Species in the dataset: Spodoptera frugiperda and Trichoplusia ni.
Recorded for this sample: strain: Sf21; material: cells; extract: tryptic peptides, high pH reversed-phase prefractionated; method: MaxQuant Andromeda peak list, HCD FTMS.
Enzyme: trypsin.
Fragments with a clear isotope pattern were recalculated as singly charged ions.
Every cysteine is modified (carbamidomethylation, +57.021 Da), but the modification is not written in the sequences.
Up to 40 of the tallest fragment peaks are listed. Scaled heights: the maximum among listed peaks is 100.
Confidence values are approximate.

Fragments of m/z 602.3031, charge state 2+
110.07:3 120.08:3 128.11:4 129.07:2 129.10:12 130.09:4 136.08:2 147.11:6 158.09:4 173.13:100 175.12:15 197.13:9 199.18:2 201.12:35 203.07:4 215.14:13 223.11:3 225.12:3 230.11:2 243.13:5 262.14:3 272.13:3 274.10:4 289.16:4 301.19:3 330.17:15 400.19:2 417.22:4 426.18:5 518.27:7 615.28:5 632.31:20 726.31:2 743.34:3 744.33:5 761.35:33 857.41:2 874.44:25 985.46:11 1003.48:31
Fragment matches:
a2 173.13
b2 201.12
y6 761.35
y8 1003.48
y7 874.44
y5 632.31
b3 330.17
y1 175.12
int. IE-CO 215.14
y8-H2O 985.46
y4 518.27
int. IE 243.13
y6-NH3 744.33
y5-NH3 615.28
y3 417.22
y2 289.16
y1-NH3 158.09
int. IE-H2O 225.12
y6-H2O 743.34
y2-NH3 272.13
y7-NH3 857.41
y3-NH3 400.19
int. TQ 230.11
Likeliest peptide: SIEIENTQNR, 99%
Error: +2.1 ppm
Bonds covered: 8 of 9
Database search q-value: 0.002
From protein: Wiskott-Aldrich syndrome protein family member (LOC118271576, A0A2H1W8Z2)
Location: 268-277
Protein's organism: Spodoptera frugiperda
Measured neutral mass: 1202.592 Da
Order not fixed by the main ion series: S1-I2